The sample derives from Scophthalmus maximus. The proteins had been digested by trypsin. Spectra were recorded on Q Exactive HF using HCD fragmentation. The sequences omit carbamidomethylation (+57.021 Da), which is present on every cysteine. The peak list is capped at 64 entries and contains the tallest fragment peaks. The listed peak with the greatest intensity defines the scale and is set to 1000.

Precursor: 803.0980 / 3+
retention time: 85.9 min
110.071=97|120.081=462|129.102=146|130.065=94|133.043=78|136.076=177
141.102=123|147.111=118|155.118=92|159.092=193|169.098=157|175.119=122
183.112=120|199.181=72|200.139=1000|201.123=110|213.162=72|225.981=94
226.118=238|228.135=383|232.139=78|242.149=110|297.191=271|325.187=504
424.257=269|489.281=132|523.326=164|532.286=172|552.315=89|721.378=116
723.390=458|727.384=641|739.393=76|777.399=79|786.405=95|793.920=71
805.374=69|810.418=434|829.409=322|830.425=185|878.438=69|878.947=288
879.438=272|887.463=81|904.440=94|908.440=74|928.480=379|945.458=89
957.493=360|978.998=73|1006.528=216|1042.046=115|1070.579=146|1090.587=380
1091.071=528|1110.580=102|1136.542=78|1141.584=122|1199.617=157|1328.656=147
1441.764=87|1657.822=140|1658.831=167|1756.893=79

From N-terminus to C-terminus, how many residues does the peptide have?
A total of 23 residues.

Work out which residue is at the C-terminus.
R, that is, arginine.

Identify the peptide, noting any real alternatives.
NLPAGVVVSELEELFSPHGSLGR
How sure: 90%

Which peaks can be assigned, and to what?
imm(H) (110.07); imm(F) (120.08); internal PA-CO (141.10); internal PA (169.10); y1 (175.12); internal SL-H2O (183.11); a2 (200.14); internal SL (201.12); internal PAG (226.12); b2 (228.14); y2 (232.14); a3 (297.19); b3 (325.19); internal PAGVV (424.26); y5 (489.28); internal PAGVVV (523.33); b6 (552.32); y13(2+) (721.38); y7 (723.39); y21(3+) (727.38); y8 (810.42); y15(2+) (829.41); y16(2+) (878.95); y17(2+) (928.48); y9 (957.49); y19(2+) (1006.53); y20(2+) (1042.05); y10 (1070.58); y11 (1199.62); y12 (1328.66); y15 (1657.82); y15 M+1 (1658.83); y16 (1756.89)